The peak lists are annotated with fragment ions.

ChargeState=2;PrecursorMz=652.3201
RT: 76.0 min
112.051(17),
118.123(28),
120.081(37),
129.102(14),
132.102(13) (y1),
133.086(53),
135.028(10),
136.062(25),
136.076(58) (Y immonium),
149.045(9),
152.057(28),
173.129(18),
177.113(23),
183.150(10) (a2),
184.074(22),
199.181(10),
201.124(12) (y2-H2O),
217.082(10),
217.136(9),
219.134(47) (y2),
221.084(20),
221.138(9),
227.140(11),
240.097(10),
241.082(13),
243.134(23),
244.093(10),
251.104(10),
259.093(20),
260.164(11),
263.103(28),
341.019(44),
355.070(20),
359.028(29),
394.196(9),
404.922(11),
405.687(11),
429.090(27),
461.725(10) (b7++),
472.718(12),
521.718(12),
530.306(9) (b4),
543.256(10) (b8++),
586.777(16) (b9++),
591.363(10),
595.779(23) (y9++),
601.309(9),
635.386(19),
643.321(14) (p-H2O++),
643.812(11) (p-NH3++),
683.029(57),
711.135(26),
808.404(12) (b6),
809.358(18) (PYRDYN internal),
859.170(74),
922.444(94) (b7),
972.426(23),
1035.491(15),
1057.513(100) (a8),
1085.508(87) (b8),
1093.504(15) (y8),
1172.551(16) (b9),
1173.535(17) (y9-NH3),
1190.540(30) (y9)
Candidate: LPYRDYNYSL - firm, 99%
Modifications: none
Chemical formula: C61H86N14O18
Calculated mass: 1302.6245 Da
Error: +0.9 ppm
Matched intensity: 41%
Species: Homo sapiens
Order taken from the database: Y3-R4, D5-Y6

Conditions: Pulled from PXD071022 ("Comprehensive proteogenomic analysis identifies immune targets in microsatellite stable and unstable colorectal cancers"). This one is from Homo sapiens. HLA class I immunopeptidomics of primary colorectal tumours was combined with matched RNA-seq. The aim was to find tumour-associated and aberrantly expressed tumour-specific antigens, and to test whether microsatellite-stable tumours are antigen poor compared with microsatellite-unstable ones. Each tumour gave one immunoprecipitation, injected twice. Conditions of this sample: material: primary tumor tissue (rectum); clinical group: rectum adenocarcinoma; extract: HLA class I peptides (W6/32 immunoprecipitation). Sample preparation did not include digestion with a protease. Acquisition instrument: Orbitrap Ascend.